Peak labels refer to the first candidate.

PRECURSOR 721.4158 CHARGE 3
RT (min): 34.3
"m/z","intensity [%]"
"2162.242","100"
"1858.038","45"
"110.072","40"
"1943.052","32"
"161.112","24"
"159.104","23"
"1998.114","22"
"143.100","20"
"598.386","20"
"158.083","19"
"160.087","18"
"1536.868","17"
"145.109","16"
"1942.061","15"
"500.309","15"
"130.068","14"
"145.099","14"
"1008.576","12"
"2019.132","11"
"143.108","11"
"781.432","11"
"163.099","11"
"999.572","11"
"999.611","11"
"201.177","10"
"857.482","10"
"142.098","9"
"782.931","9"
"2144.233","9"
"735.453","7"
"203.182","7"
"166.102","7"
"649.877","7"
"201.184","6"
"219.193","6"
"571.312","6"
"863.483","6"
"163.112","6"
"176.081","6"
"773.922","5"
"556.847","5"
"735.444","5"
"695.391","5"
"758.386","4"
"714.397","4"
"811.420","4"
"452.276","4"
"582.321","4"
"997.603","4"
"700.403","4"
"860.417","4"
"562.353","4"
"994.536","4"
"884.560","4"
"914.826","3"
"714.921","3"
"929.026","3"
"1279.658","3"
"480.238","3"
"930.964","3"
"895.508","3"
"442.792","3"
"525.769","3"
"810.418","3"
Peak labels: 598.386 [y2 +FK[iTRAQ8plex]]; 735.444 [y3 +H]; 525.769 [y6++ +GEE]; 582.321 [y7++ +L]; 452.276 [b1 +[iTRAQ8plex]-F]; 442.792 [b2++ +K[iTRAQ8plex]]; 999.611 [b3 +D]; 500.309 [b3++]; 556.847 [b4++ +L]; 649.877 [b6++ +GE]; 714.397 [b7++ +E]; 782.931 [b8++ +H]; 773.922 [b8-H2O++]; 2162.242 [prec]; 110.072 [imm. H]
Best match: [iTRAQ8plex]-FK[iTRAQ8plex]DLGEEHFK[iTRAQ8plex] (prob. 99%)
Mods: an iTRAQ 8-plex tag on the N-terminus, an iTRAQ 8-plex tag on K2 and an iTRAQ 8-plex tag on K10 | Calculated monoisotopic mass: 2161.2300 Da | Precursor error: -2.0 ppm | Matched intensity: 32% | Bonds covered: 7 of 9 | Organism: Bos taurus | Measured neutral mass: 2161.226 Da

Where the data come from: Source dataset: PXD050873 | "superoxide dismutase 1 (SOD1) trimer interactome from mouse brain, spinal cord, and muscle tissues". Sample source (organism): Mus musculus. The study seeks proteins that bind SOD1 oligomers (trimers) in mouse tissues. Purified SOD1 proteins were coupled to magnetic beads and used as bait in pull-downs from wild-type mouse brain, spinal cord and skeletal muscle lysates, and bound proteins were identified by mass spectrometry; the runs here cover spinal cord and skeletal muscle pull-downs with two SOD1 mutant baits. Experimental condition: genotype: wild type; material: skeletal muscle; extract: bead-bound proteins from SOD1 pull-down. The proteins had been digested by trypsin. What were the spectra measured on? 5800 TOF/TOF.